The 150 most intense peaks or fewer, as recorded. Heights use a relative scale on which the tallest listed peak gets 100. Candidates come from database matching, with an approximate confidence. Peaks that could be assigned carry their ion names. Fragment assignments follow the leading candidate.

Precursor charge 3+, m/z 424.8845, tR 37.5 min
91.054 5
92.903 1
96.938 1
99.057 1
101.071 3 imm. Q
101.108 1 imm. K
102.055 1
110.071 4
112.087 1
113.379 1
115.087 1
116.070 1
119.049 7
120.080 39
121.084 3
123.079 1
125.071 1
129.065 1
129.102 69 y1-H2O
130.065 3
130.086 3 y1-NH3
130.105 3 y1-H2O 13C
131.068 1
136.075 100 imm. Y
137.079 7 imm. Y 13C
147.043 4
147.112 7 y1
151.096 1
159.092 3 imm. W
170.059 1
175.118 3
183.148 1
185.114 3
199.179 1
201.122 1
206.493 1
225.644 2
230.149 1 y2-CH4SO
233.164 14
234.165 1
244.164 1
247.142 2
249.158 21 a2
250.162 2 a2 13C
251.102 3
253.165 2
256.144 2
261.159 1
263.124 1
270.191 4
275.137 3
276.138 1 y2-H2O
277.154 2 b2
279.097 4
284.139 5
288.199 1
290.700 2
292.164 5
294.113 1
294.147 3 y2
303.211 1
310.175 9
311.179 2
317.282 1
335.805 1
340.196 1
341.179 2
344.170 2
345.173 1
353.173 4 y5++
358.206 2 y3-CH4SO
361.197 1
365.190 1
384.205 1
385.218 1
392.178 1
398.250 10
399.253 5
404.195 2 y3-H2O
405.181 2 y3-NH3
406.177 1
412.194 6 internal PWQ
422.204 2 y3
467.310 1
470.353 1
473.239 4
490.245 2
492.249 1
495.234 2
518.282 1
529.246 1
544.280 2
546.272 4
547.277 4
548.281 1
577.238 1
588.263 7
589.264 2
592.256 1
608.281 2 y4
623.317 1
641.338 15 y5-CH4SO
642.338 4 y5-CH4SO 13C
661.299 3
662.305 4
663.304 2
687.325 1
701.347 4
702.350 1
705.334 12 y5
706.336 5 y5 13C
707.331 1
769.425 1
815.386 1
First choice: YLYKPWQM[+15.9949]K
Confidence in the match: 99%
Monoisotopic mass: 1271.6373 Da
Precursor mass error: -4.4 ppm
Protein match: Putative NADH-quinone oxidoreductase, subunit G (NITMOv2_0163, A0A0K2G6N0)
Residues: 221-229
Observed mass: 1271.632 Da

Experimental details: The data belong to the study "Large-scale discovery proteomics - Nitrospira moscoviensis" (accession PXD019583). The biological source of the sample is Nitrospira moscoviensis. Deep discovery proteomics of the nitrite-oxidizing bacterium Nitrospira moscoviensis grown on nitrite in a membrane bioreactor, to confirm expression of a genome-scale metabolic model. A soluble/whole-cell protein digest was split into 8 high pH reversed-phase fractions, and a membrane protein fraction was digested with five protease schemes; each was injected in duplicate. Recorded for this sample: run type: fraction series; strain: M-1; genome: NZ_CP011801.1; material: cells; medium: NOB mineral salts medium with nitrite; setting: membrane bioreactor, steady state; extract: soluble protein fraction, high pH reversed-phase fractionated; fraction: high pH fraction 6. Proteins were subjected to digestion with trypsin. MS instrument: Q Exactive.